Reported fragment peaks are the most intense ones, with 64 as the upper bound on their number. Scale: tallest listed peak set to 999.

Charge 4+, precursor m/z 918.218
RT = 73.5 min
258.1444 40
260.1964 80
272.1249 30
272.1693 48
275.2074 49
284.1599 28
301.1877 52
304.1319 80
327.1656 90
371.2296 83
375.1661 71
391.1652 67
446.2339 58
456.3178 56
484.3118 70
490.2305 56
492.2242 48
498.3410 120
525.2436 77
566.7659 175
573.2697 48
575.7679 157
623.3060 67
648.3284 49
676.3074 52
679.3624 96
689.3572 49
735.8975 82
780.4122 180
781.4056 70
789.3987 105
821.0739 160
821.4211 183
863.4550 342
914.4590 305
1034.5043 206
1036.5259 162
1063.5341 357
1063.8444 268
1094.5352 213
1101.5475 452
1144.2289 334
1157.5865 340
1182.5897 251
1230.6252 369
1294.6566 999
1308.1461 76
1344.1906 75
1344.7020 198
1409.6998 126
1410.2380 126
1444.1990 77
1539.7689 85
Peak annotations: y(2)+ +KK 275.2074, y(22)++ 1294.6566, y(22)+++ 863.4550, y(23)++ +V 1344.1906, y(24)++ +M 1409.6998, b(3)+ +VSA 258.1444, b(4)-H2O+ 327.1656, EAA internal 272.1249, TAM internal 304.1319, STAM internal 391.1652, y(23)++ iso1 1344.7020
Best candidate: VSASFTSTAMVPETTHEAAVIDEDVLRYQFVKK (low)

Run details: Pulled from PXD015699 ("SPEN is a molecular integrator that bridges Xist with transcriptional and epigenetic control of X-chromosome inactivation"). The sample originates from Mus musculus. Sample conditions: material: nuclear extract; extract: GFP-trap immunoprecipitate. Digested with trypsin. Instrument: Q Exactive HF-X; fragmentation: HCD.